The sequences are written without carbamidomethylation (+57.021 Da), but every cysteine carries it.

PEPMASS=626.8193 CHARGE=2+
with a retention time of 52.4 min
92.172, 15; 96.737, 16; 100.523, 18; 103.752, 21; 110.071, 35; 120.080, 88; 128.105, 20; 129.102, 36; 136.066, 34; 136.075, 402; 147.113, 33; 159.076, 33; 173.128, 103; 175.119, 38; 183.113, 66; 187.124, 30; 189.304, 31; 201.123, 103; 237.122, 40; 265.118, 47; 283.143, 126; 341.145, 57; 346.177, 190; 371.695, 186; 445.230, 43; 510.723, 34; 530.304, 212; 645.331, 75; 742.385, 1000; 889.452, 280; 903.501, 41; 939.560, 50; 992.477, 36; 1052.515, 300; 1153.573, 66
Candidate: VTYFPDQVGAR
P(correct): 99%
Other contenders: none in contention
Elemental formula: C57H85N15O17 | Monoisotopic mass: 1251.6248 Da | Matched intensity: 84% | Cleavages seen: 7 of 10 | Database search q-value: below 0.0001 | From protein: Heavy metal translocating P-type ATPase subfamily protein (TGME49_201150, S8F6K7) | Position in protein: 486-496 | Protein's organism: Toxoplasma gondii | Precursor neutral mass: 1251.624 Da | Stretches of unproven order: Q7-A10
Fragment annotation:
| m/z | ion |
|---|---|
| 120.080 | Imm-F |
| 136.075 | Imm-Y |
| 173.128 | a2 |
| 175.119 | y1 |
| 183.113 | b2-H2O |
| 201.123 | b2 |
| 237.122 | internal TY-CO |
| 265.118 | internal TY |
| 341.145 | internal PDQ |
| 346.177 | b3-H2O |
| 371.695 | y7 2+ |
| 445.230 | y8 2+ |
| 530.304 | y5 |
| 645.331 | y6 |
| 742.385 | y7 |
| 889.452 | y8 |
| 1052.515 | y9 |
| 1153.573 | y10 |

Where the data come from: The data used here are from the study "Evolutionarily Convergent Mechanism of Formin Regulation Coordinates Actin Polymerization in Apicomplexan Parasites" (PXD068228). Sampled organism(s): Toxoplasma gondii ME49. Protein cleavage by trypsin. The mass spectrometer was Orbitrap Eclipse.